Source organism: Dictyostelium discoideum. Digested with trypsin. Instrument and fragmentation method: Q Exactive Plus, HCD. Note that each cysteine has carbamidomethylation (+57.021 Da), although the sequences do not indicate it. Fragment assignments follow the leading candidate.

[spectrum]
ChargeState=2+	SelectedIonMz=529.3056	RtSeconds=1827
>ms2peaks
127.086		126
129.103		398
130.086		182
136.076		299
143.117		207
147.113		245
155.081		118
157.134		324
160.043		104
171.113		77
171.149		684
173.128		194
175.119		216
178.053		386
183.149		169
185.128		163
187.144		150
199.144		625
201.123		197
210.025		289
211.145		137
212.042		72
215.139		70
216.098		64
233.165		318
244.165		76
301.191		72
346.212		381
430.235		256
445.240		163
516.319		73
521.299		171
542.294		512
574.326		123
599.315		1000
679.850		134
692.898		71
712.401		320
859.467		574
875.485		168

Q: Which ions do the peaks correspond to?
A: 147.113: y1 +K, 445.240: y5, 542.294: y6 +P, 599.315: y7 +G, 712.401: y8 +I, 859.467: y9 +F, 430.235: y9^2, 199.144: b2 +VV, 346.212: b3 +F, 516.319: b5 +IG, 129.103: y1-18, 130.086: y1-17, 171.149: a2, 127.086: internal-GP-28, 143.117: internal-IG-28, 155.081: internal-GP, 171.113: internal-IG

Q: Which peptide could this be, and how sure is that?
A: VVFIGPPGSGK
Estimated confidence: confident

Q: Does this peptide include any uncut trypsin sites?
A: No missed sites.

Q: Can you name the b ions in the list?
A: b2, b3 and b5.